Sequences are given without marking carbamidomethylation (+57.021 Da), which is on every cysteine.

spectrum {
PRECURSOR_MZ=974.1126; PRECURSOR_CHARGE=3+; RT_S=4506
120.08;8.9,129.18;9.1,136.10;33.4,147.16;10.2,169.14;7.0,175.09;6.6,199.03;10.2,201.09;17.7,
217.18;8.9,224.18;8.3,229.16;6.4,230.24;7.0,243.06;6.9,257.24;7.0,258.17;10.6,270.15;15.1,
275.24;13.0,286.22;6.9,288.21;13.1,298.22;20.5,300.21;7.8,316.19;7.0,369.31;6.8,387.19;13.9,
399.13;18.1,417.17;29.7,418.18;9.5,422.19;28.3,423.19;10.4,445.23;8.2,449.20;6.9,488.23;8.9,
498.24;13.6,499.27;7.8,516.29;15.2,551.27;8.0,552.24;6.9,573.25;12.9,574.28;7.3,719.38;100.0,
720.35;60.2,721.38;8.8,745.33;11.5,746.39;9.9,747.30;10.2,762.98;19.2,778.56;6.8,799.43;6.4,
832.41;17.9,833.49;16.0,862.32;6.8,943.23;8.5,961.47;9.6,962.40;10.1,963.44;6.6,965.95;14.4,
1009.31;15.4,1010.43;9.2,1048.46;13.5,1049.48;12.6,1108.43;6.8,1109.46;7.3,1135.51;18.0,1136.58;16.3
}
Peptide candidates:
1. ESAEVFDTKGEESNVYSSEIPAEFQK - high
Calculated monoisotopic mass: 2919.3298 Da | Matched intensity: 59% | Cleavages seen: 14 of 25 | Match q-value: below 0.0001 | Neutral mass: 2919.316 Da | Residues the ladder does not order: E1-S2, F6-D7, T8-Y16, P21-A22
Ion assignments:
| m/z | ion |
|---|---|
| 120.08 | immonium F |
| 136.10 | immonium Y |
| 147.16 | y1 |
| 199.03 | b2-H2O |
| 217.18 | b2 |
| 257.24 | y2-H2O |
| 258.17 | y2-NH3 |
| 270.15 | b3-H2O |
| 275.24 | y2 |
| 288.21 | b3 |
| 399.13 | b4-H2O |
| 417.17 | b4 |
| 418.18 | b4 isotope |
| 422.19 | y3 |
| 423.19 | y3 isotope |
| 488.23 | a5 |
| 498.24 | b5-H2O |
| 516.29 | b5 |
| 551.27 | y4 |
| 719.38 | y6 |
| 720.35 | y6 isotope |
| 778.56 | b7 |
| 832.41 | y7 |
| 961.47 | y8 |
| 1048.46 | y9 |
| 1135.51 | y10 |
| 1136.58 | y10 isotope |

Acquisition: Sample details: organism: Salmonella enterica serovar Typhimurium; material: cells; medium: M9CA medium with glucose. The digest was prepared with trypsin. Instrument used: Orbitrap Fusion Lumos. Low-resolution MS/MS; allow 0.5 m/z on fragment masses.